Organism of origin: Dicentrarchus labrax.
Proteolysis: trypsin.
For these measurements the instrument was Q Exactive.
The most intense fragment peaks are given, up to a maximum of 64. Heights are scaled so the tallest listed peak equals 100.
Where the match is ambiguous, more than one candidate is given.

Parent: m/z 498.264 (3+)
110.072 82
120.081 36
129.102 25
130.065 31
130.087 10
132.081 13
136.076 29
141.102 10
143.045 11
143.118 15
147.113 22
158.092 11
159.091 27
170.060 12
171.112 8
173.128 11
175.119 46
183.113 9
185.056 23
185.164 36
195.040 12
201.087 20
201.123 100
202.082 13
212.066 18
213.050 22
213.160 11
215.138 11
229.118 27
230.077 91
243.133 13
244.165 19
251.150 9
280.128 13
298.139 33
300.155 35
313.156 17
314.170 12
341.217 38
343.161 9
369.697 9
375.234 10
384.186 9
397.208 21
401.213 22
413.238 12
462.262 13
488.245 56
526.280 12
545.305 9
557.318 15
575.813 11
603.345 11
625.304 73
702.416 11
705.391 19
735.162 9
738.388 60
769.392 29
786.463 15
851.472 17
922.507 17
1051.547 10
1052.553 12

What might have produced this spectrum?
DNIVEAIIHSPER
Confidence in the match: 0.99

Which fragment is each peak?
110.072 is imm. H, 158.092 is y1-17, 175.119 is y1, 185.164 is int. IV-28, 201.087 is int. EA, 201.123 is int. VE-28, 202.082 is a2, 212.066 is b2-18, 213.050 is b2-17, 213.160 is int. IV, 229.118 is int. VE, 230.077 is b2, 251.150 is int. IH, 300.155 is int. VEA, 313.156 is y5(2+), 314.170 is int. EAI, 343.161 is b3, 369.697 is y6(2+), 384.186 is y3-17, 401.213 is y3, 413.238 is int. IVEA, 488.245 is y4, 526.280 is y9(2+), 575.813 is y10(2+), 625.304 is y5, 738.388 is y6, 851.472 is y7, 922.507 is y8, 1051.547 is y9, 1052.553 is y9 iso1

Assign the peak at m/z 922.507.
What appears at m/z 922.507 is y8, namely the last 8 residues (AIIHSPER), charge 1+.

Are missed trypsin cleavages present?
Count: 0.

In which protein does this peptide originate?
Importin 7 (ipo7, A0A8C4EP22), residues 93 to 105.